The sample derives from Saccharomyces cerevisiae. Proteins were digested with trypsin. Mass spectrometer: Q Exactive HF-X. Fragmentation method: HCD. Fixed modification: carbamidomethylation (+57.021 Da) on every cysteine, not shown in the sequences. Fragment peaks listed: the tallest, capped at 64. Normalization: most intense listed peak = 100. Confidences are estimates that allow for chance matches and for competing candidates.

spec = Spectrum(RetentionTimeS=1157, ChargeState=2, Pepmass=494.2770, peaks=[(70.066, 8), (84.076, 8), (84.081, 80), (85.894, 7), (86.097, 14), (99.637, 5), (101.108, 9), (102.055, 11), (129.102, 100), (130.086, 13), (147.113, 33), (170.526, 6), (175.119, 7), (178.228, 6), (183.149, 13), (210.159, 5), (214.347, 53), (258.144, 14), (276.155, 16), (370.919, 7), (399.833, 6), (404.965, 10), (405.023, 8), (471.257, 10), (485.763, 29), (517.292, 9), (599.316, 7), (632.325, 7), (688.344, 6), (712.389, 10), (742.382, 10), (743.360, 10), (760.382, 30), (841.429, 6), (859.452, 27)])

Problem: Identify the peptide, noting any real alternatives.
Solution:
1) KVQDQLEK (prob. 99%)

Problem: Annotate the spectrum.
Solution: 147.113 = y1; 276.155 = y2; 517.292 = y4; 632.325 = y5; 760.382 = y6; 859.452 = y7; 471.257 = b4; 599.316 = b5; 129.102 = y1-H2O; 130.086 = y1-NH3; 258.144 = y2-H2O; 743.360 = y6-NH3; 210.159 = b2-H2O; 101.108 = a1; 485.763 = prec-NH3(2+); 84.081 = Imm-K-NH3; 86.097 = Imm-L/I; 102.055 = Imm-E

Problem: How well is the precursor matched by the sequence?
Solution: The error is -0.2 ppm relative to the theoretical m/z of 494.2771.

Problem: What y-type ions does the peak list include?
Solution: y1, y2, y4, y5, y6 and y7.

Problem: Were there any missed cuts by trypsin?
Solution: 1 left uncut: after K1.